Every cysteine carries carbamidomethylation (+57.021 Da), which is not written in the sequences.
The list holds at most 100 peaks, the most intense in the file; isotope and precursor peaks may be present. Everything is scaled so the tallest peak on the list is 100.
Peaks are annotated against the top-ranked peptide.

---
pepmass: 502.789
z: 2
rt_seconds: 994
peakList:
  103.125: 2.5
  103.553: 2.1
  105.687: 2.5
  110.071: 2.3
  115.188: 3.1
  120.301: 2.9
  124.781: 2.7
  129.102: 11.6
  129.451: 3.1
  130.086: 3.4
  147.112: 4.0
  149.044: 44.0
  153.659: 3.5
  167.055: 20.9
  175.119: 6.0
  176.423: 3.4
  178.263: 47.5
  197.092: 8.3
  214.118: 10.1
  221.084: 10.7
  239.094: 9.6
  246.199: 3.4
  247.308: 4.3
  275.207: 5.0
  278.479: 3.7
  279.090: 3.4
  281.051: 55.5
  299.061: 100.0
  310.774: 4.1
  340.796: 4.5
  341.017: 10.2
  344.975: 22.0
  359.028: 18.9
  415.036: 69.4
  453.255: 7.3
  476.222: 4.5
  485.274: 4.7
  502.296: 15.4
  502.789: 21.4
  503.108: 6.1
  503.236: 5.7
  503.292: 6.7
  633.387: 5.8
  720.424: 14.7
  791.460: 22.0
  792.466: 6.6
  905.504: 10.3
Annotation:
147.112: y1 +K
275.207: y2 +K
633.387: y6
720.424: y7 +S
791.460: y8 +A
905.504: y9 +N
453.255: y9²⁺
214.118: b2 +VN
129.102: y1-H2O
130.086: y1-NH3
197.092: b2-NH3
502.789: precursor²⁺
503.292: precursor²⁺ iso1
792.466: y8 iso1
Proposed sequence: VNASASSLKK
Certainty: firm, 99%
Modified residues: none | Chemical formula: C42H77N13O15 | Intensity explained: 21% | Bond coverage: 6 of 9 | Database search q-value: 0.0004 | Source protein: Fascin (FSCN1, A0A8I5NP93)

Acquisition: Conditions of this sample: organism: Papio (baboon). The proteins were cleaved with trypsin. Spectra were recorded on Orbitrap Fusion Lumos using HCD fragmentation.